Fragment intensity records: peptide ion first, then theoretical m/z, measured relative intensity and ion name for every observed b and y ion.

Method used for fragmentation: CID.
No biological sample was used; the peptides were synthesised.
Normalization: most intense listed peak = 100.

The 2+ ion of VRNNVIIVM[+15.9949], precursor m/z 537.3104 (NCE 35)
166.053	30	y1
256.177	1	b2
265.122	64	y2
292.169	1	b5 2+
348.711	1	b6 2+
370.220	1	b3
378.206	47	y3
405.253	14	b7 2+
454.787	24	b8 2+
484.263	3	b4
487.776	1	y8 2+
491.290	32	y4
583.331	28	b5
590.358	1	y5
696.415	71	b6
704.401	1	y6
809.499	100	b7
818.444	1	y7
908.568	74	b8

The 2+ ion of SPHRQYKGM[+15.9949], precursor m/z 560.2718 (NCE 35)
166.053	12	y1
185.092	4	b2
223.075	3	y2
351.170	1	y3
385.191	2	b6 2+
449.238	7	b7 2+
468.229	72	y7 2+
478.252	100	b4
514.233	49	y4
606.311	9	b5
642.292	25	y5
769.374	7	b6
798.393	8	y6
897.469	3	b7
935.452	4	y7
954.490	17	b8
1032.504	2	y8

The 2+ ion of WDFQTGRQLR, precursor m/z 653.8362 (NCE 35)
288.203	1	y2
302.114	1	b2
315.196	1	y5 2+
365.720	1	y6 2+
416.262	2	y3
429.749	1	y7 2+
446.209	1	b7 2+
449.182	1	b3
503.283	100	y8 2+
510.238	1	b8 2+
560.797	1	y9 2+
566.780	1	b9 2+
572.363	1	y4
577.241	1	b4
629.384	1	y5
678.288	1	b5
730.432	1	y6
735.310	1	b6
858.490	1	y7
891.411	1	b7
1005.559	1	y8
1019.469	1	b8
1120.586	1	y9
1132.553	5	b9

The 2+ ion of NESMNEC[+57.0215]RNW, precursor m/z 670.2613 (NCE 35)
205.097	11	y1
244.093	38	b2
319.140	14	y2
331.125	16	b3
462.165	4	b4
475.241	37	y3
505.203	13	y7 2+
548.719	21	y8 2+
568.216	89	b9 2+
576.208	29	b5
613.240	20	y9 2+
635.272	100	y4
705.251	25	b6
764.314	36	y5
865.281	23	b7
878.357	74	y6
1009.398	25	y7
1021.383	23	b8
1096.430	91	y8
1135.426	31	b9
1225.472	1	y9

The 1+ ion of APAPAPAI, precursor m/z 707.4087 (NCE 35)
203.139	1	y2
240.134	5	b3
300.192	54	y3
337.187	12	b4
371.229	4	y4
408.224	37	b5
468.282	100	y5
505.277	2	b6
539.319	21	y6
576.314	15	b7
636.372	5	y7

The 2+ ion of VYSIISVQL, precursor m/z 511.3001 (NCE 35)
260.160	14	y2
263.139	2	b2
350.171	1	b3
359.229	10	y3
446.261	100	y4
463.255	12	b4
559.345	21	y5
576.339	91	b5
663.371	12	b6
672.429	1	y6
759.461	6	y7
762.440	11	b7
890.498	21	b8
922.524	1	y8

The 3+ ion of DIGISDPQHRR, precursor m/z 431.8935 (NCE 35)
166.114	1	y2 2+
175.119	1	y1
229.118	9	b2
286.140	1	b3
331.220	1	y2
347.199	5	y5 2+
399.224	3	b4
404.712	1	y6 2+
448.228	10	y7 2+
468.279	1	y3
486.256	1	b5
504.770	3	y8 2+
533.281	100	y9 2+
560.281	1	b10 2+
596.338	1	y4
601.283	1	b6
693.390	1	y5
698.336	1	b7
808.417	1	y6
826.394	1	b8
895.449	1	y7

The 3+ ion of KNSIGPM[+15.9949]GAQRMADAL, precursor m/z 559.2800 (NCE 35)
203.139	2	y2
222.134	1	b4 2+
243.145	4	b2
299.171	1	b6 2+
318.166	3	y3
330.177	1	b3
372.689	2	b7 2+
389.203	2	y4
401.200	3	b8 2+
436.718	4	b9 2+
438.224	1	y8 2+
443.261	4	b4
466.735	2	y9 2+
500.283	4	b5
500.748	4	b10 2+
520.244	2	y5
540.252	6	y10 2+
578.798	5	b11 2+
588.779	2	y11 2+
597.336	1	b6
617.289	4	y12 2+
644.318	8	b12 2+
676.345	2	y6
679.837	28	b13 2+
717.347	3	y14 2+
737.350	34	b14 2+
744.371	2	b7
772.869	100	b15 2+
801.392	1	b8
804.403	4	y7
872.429	1	b9
875.440	3	y8
932.462	1	y9
1000.488	1	b10
1079.497	1	y10

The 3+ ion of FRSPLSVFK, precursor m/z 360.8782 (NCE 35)
147.113	5	y1
152.592	1	b2 2+
196.108	1	b3 2+
197.128	3	y3 2+
240.644	14	y4 2+
244.634	15	b4 2+
294.181	10	y2
297.186	1	y5 2+
301.176	53	b5 2+
304.177	1	b2
344.692	18	b6 2+
345.713	2	y6 2+
389.229	2	y7 2+
391.209	2	b3
393.250	13	y3
394.227	7	b7 2+
467.279	2	y8 2+
467.761	2	b8 2+
480.282	100	y4
488.262	2	b4
593.366	1	y5
601.346	9	b5
688.378	2	b6
690.419	1	y6
777.451	1	y7
787.446	1	b7